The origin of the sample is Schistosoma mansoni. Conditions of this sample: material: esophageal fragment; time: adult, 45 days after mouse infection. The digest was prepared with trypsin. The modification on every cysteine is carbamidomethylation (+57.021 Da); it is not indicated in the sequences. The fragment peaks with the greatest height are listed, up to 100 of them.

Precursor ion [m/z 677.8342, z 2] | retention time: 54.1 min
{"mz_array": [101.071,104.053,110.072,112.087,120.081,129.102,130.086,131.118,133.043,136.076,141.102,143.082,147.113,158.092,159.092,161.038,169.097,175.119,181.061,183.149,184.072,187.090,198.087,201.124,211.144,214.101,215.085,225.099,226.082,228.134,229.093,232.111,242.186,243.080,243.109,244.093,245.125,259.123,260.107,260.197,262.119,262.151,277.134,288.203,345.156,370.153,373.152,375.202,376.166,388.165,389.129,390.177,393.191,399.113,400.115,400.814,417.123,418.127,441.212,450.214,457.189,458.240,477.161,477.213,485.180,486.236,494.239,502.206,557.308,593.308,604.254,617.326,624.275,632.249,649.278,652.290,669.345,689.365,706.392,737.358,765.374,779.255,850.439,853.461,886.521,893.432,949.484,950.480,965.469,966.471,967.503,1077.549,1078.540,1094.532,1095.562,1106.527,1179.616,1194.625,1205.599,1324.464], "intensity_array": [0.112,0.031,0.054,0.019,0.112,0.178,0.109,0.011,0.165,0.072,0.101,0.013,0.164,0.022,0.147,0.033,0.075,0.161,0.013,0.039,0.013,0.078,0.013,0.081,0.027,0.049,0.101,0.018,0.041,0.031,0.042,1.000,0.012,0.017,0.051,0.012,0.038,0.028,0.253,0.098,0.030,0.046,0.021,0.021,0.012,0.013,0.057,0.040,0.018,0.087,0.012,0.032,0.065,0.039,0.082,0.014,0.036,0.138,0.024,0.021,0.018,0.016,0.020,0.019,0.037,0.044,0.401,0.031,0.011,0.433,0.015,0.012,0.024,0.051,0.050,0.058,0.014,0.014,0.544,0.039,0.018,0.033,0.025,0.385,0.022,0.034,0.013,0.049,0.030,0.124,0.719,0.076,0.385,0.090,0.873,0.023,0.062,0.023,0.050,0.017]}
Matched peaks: a2 at 232.111 | y9 at 1095.562 | y8 at 967.503 | y6 at 706.392 | y5 at 593.308 | y4 at 494.239 | y9-NH3 at 1078.540 | y7 at 853.461 | b2 at 260.107 | a1 at 133.043 | y1 at 175.119 | immonium Q at 101.071 | immonium F at 120.081 | b3 at 388.165 | internal VT at 201.124 | y9-H2O at 1077.549 | y3 at 393.191 | internal QN at 243.109 | b5-NH3 at 632.249 | b5 at 649.278 | y8-NH3 at 950.480 | y2 at 262.151 | internal NFL at 375.202 | y2-NH3 at 245.125 | b4-NH3 at 485.180 | internal QNF at 390.177 | internal VQ at 228.134 | b4 at 502.206 | immonium M at 104.053 | internal NF at 262.119 | y10 at 1194.625 | y1-NH3 at 158.092 | immonium R-NH3 at 112.087 | y4-NH3 at 477.213 | y3-NH3 at 376.166 | y6-NH3 at 689.365 | b3-H2O at 370.153 | y8-H2O at 949.484
Candidate: CVQNFLVTMSR [near certain, 99%]
PTMs: only the fixed ones | Elemental formula: C57H95N17O17S2 | Monoisotopic mass: 1353.6533 Da | Intensity explained: 70% | Species: Schistosoma mansoni | Order taken from the database: none